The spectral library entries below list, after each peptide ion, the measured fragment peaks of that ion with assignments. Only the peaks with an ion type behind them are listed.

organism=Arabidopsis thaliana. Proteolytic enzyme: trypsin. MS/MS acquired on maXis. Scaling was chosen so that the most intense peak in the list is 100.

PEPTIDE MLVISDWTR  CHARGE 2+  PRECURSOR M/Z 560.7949
217.137=59 [a2+]
245.132=36 [b2+]
259.141=6 [y2-NH3+]
276.166=4 [y2+]
298.138=3 [int(ISD-H2O)]
316.151=7 [int(ISD)]
344.200=13 [b3+]
371.135=3 [int(SDW-H2O)]
389.144=5 [int(SDW)]
415.218=5 [int(VISD)]
445.219=13 [y3-NH3+]
462.245=71 [y3+]
490.193=5 [int(SDWT)]
577.272=11 [y4+]
647.279=6 [y5-NH3+]
664.305=83 [y5+]
759.372=9 [y6-H2O+]
777.389=95 [y6+]
876.457=100 [y7+]
989.543=22 [y8+]
Assignment confidence: near certain, 99%